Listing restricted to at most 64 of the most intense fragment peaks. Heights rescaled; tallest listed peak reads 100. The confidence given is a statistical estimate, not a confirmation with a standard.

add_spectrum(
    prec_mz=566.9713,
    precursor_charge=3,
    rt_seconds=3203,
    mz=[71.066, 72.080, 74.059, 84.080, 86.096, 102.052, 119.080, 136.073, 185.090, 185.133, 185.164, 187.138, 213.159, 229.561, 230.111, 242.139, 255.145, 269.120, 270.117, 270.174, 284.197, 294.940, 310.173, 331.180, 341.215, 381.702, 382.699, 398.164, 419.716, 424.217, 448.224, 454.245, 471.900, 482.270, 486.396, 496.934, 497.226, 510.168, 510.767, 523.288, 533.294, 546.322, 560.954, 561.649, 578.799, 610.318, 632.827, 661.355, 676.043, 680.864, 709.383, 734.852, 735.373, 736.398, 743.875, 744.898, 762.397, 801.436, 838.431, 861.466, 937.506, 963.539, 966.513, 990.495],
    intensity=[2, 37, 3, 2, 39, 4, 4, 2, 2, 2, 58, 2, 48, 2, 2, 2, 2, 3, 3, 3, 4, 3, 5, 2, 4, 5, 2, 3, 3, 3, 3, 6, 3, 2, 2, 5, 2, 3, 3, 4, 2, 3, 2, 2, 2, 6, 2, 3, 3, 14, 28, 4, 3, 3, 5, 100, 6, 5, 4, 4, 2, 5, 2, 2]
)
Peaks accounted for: {"74.059": "y1(2+) +K", "533.294": "y5", "661.355": "y6 +Q", "331.180": "y6(2+)", "762.397": "y7 +T", "381.702": "y7(2+)", "861.466": "y8 +V", "990.495": "y9 +E", "743.875": "y14(2+)", "213.159": "b2 +LV", "610.318": "b6", "709.383": "b7 +V", "838.431": "b8 +E", "937.506": "b9 +V", "735.373": "y14-NH3(2+)", "185.164": "a2", "560.954": "prec-H2O(3+)", "230.111": "int TQ", "398.164": "int GPNE", "72.080": "imm(V)", "84.080": "imm(K-NH3)", "86.096": "imm(L/I)"}
Hits:
#1 LVGPNEVEVTQLDGTK | high
Formula: C73H123N19O27; Precursor error: +5.0 ppm; Cleavages seen: 8 of 15; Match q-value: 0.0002
Probable co-eluting peptide: VIAGPGDKPMIVVNYK, 3+, precursor 567.65. Ions: b3 284.197, y2 310.173, b4 341.215, y3 424.217, y4 523.288

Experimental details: The origin of the sample is Morus alba. Experimental condition: material: suspension culture cells; extract: total protein, phenol extraction, tryptic digest; treatment: control (unelicited); time: 24 h. Proteolysis was carried out with trypsin. Fragmentation: CID; instrument: 6550 iFunnel Q-TOF LC/MS.